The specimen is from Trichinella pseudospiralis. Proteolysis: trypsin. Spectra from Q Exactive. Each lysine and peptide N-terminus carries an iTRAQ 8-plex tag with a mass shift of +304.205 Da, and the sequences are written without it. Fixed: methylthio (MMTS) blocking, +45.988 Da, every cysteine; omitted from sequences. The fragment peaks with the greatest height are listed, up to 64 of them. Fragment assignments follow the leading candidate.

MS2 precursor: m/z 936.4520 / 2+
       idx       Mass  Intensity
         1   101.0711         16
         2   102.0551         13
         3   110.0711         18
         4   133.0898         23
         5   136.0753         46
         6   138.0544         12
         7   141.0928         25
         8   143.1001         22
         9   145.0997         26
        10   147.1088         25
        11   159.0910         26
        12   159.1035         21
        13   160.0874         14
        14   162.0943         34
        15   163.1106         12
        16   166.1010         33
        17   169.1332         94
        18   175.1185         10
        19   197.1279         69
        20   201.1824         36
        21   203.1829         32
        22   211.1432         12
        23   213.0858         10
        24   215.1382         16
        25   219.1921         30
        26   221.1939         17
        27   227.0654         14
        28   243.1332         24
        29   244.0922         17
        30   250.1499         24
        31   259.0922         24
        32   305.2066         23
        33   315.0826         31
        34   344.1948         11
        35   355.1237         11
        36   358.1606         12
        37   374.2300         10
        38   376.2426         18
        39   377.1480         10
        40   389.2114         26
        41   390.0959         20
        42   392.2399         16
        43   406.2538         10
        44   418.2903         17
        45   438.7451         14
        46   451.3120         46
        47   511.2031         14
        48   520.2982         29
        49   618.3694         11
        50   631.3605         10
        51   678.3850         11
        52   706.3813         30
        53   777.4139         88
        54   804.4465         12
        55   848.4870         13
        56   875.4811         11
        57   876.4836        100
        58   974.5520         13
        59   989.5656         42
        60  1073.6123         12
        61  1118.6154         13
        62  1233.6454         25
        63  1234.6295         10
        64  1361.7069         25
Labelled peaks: 315.0826 y2, 511.2031 y4, 392.2399 b1, 520.2982 b2, 706.3813 b3, 777.4139 b4, 876.4836 b5, 989.5656 b6, 1118.6154 b7, 1233.6454 b8, 1361.7069 b9, 678.3850 a3, 848.4870 a5, 344.1948 internal PVF, 358.1606 internal IED, 101.0711 imm Q, 102.0551 imm E, 159.0910 imm W
Best candidate: SQWAVIEDQPVFC (near certain, 99%)
Elemental formula: C77[13C]7H126N19[15N]O24S2
Calculated monoisotopic mass: 1870.8900 Da
Precursor mass error: -0.3 ppm
Matched intensity: 33%
Cleavages seen: 10 of 12
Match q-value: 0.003
Observed mass: 1870.889 Da
Specificity: one end was not made by the enzyme